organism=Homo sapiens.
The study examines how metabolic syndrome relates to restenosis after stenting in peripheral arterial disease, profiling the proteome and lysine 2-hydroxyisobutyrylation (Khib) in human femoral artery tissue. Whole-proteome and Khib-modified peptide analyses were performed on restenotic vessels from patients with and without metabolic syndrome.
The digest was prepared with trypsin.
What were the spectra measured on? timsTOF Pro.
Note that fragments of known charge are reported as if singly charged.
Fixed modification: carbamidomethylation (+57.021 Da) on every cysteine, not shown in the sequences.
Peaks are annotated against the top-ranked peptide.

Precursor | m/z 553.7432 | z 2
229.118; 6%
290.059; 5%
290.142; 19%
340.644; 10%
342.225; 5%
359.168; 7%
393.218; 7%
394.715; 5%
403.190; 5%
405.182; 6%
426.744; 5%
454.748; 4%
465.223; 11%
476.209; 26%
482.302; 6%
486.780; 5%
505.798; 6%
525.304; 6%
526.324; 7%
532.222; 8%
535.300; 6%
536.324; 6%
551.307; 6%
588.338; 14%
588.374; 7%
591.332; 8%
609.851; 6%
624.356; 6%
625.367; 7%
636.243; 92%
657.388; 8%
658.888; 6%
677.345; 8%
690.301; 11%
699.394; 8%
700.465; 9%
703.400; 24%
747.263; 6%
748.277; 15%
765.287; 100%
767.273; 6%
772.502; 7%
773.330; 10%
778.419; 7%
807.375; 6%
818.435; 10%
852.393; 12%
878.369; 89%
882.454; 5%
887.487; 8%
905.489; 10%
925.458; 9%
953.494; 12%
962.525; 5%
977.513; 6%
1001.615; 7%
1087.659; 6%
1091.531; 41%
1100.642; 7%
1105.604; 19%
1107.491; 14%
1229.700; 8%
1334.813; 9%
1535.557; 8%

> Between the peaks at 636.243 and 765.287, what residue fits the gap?
The peaks are 129.044 apart, matching glutamate (E) with residue mass 129.043.

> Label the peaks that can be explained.
290.142 y2 +DR; 476.209 y4 +AD; 636.243 y5 +C; 765.287 y6 +E; 878.369 y7 +L; 229.118 b2 +DL; 747.263 y6-H2O

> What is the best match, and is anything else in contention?
DLLECADDR
Est. probability: 99%

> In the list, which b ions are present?
b2.